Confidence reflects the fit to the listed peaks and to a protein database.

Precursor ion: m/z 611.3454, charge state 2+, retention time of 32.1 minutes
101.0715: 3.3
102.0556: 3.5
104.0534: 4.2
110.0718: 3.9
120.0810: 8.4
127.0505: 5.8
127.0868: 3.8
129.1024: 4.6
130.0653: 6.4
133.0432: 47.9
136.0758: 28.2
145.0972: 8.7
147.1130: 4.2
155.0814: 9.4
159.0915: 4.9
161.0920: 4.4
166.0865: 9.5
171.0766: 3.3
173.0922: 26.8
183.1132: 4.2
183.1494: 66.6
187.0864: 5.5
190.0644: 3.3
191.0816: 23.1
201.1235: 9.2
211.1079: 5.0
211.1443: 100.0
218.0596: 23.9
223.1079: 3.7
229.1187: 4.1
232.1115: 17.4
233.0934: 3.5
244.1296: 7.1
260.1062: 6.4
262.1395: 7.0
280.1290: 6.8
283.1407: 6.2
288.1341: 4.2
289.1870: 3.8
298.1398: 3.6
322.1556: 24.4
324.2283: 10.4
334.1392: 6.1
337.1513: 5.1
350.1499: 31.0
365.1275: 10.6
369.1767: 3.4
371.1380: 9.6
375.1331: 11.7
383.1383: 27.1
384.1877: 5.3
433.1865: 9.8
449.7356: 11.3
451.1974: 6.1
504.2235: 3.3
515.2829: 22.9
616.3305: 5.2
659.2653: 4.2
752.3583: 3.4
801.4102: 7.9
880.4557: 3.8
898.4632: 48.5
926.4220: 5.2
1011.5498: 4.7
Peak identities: y1 +K (147.1130), y3 +AA (289.1870), y5 +PE (515.2829), y6 +T (616.3305), y8 +GQ (801.4102), y9 +P (898.4632), y9^2+ (449.7356), y10 +L (1011.5498), b2 +PL (211.1443), b3 +L (324.2283), y1-H2O (129.1024), y2-NH3 (201.1235), y9-H2O (880.4557), a2 (183.1494), int PEA-H2O (280.1290), int PGQ (283.1407), int PEA (298.1398), int PEAA (369.1767), int PGQT (384.1877), Imm-Q (101.0715), Imm-E (102.0556)
Sequence: PLLPGQTPEAAK, probability 99%
PTMs: none | Calculated monoisotopic mass: 1220.6765 Da | Intensity explained: 43% | Bond coverage: 7 of 11 | Species: Homo sapiens

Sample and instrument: Origin (species): Homo sapiens. Recorded for this sample: material: brain microvessels; extract: tryptic peptides (FASP). The protein sample was treated with trypsin for digestion. Run on Q Exactive HF, fragmented with HCD.